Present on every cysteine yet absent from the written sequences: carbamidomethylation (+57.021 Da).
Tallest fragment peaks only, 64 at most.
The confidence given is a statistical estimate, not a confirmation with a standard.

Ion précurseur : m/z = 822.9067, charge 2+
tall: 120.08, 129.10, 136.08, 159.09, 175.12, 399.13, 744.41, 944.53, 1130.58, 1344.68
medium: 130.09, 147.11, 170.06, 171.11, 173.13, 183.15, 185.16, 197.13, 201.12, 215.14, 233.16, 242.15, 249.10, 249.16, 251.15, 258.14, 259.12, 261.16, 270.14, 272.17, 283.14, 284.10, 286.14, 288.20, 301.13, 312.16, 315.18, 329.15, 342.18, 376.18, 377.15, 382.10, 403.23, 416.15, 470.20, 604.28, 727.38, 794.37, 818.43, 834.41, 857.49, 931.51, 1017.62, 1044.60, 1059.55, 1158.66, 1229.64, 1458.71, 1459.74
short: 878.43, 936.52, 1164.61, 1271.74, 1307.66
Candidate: WNDVADSLPMIVER - 99%
Chemical formula: C72H113N19O23S | Mass error: +0.7 ppm | Matched intensity: 51% | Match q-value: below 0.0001 | Protein: Putative dynactin subunit (A0A3Q0KGS9) | Residues: 314-327
Annotation: imm W = 159.09 | internal VA = 171.11 | internal SL-CO = 173.13 | y1 = 175.12 | internal SL = 201.12 | b2-NH3 = 284.10 | internal DVA = 286.14 | b2 = 301.13 | internal NDV = 329.15 | internal LPM = 342.18 | b3-NH3 = 399.13 | y3 = 403.23 | b3 = 416.15 | y6-NH3 = 727.38 | y6 = 744.41 | y7 = 857.49 | y8 = 944.53 | y9 = 1059.55 | y10 = 1130.58 | y11 = 1229.64 | y12 = 1344.68 | y13 = 1458.71

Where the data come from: Species: Schistosoma mansoni. The protease used was trypsin.